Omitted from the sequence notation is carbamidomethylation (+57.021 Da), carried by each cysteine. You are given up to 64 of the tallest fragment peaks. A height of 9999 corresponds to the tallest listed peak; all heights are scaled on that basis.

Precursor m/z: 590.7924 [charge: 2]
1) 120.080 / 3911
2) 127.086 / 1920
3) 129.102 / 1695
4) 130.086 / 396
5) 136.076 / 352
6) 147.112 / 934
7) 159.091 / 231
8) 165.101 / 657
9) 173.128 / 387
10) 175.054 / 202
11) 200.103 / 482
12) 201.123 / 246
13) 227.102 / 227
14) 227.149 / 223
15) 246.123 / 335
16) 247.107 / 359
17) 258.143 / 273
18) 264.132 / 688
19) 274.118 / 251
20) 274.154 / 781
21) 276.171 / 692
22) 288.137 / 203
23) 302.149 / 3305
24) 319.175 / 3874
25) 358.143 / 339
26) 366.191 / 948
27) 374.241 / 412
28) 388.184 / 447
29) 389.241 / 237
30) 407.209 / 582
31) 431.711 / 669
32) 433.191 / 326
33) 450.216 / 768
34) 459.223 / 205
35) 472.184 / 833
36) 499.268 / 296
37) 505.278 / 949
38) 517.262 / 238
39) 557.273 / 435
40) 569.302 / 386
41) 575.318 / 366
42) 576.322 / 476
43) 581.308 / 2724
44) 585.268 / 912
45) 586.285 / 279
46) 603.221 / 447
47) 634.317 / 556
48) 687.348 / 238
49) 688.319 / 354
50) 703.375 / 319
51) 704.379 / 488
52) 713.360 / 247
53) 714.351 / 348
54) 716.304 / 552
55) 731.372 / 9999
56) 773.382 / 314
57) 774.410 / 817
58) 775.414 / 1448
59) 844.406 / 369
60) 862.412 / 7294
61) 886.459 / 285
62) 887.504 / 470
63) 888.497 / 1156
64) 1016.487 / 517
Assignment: FK(carb)MPEMNIK (confidence 90%)
Mods: carbamylation on K2
Elemental formula: C52H85N13O14S2
Precursor mass error: -6.6 ppm
Cleavages seen: 7 of 8
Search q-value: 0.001
From protein: Neuroblast differentiation-associated protein AHNAK (AHNAK, Q09666)
Organism: Homo sapiens
Observed mass: 1179.570 Da
Stretches of unproven order: N7-I8
Peak labels: 147.112 y1 | 374.241 y3 | 505.278 y4 | 634.317 y5 | 731.372 y6 | 366.191 y6^2 | 862.412 y7 | 431.711 y7^2 | 517.262 y8^2 | 319.175 b2 | 450.216 b3 | 129.102 y1-18 | 130.086 y1-17 | 713.360 y6-18 | 714.351 y6-17 | 844.406 y7-18 | 302.149 b2-17 | 433.191 b3-17 | 227.102 int(PE) | 358.143 int(MPE) | 472.184 int(PEMN) | 585.268 int(PEMNI) | 120.080 immonium F

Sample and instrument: organism=Homo sapiens. Sample details: material: colon biopsy tissue; clinical group: severe ulcerative colitis; treatment: none (no infliximab history). The sample was digested using trypsin. Acquisition: HCD on Orbitrap Exploris 480.